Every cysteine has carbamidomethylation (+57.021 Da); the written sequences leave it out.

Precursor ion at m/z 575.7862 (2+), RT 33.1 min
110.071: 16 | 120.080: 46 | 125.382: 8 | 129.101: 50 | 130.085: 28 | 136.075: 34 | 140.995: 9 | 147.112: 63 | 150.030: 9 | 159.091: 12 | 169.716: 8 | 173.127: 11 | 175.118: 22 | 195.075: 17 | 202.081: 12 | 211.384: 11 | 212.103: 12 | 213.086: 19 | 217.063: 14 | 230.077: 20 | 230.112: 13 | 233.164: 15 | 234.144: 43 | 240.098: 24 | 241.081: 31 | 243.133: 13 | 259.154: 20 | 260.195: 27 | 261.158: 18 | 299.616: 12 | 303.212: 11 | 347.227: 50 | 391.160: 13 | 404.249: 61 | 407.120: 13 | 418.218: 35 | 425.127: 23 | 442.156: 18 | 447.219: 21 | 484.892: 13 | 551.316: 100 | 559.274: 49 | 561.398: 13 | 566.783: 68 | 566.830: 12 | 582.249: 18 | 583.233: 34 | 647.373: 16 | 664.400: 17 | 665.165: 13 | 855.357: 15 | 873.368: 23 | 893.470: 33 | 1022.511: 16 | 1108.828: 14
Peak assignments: 147.112 (y1+), 260.195 (y2+), 347.227 (y3+), 404.249 (y4+), 551.316 (y5+), 664.400 (y6+), 893.470 (y8+), 1022.511 (y9+), 129.101 (y1-H2O+), 130.085 (y1-NH3+), 647.373 (y6-NH3+), 240.098 (b2-H2O+), 241.081 (b2-NH3+), 582.249 (b5-H2O+), 583.233 (b5-NH3+), 873.368 (b8-H2O+), 230.112 (a2+), 566.783 (prec-H2O++), 202.081 (DN-CO internal), 230.077 (DN internal), 233.164 (LF-CO internal), 261.158 (LF internal), 120.080 (immonium F)
Best hit: QEDNLFGSLK (prob. 0.99)
Mods: none; Elemental formula: C50H79N13O18; Theoretical neutral mass: 1149.5666 Da; Share of listed intensity explained: 58%; Bond coverage: 8 of 9; Protein match: SusC-like TonB-dependent receptor (Fjoh_1213, A5FKM4); Protein's organism: Flavobacterium johnsoniae

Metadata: Sample species: Flavobacterium johnsoniae UW101. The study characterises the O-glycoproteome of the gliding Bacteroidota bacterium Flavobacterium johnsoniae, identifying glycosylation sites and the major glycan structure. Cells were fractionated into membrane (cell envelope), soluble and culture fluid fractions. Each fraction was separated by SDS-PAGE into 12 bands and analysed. The sample was digested using trypsin. Recorded on Orbitrap Fusion Lumos.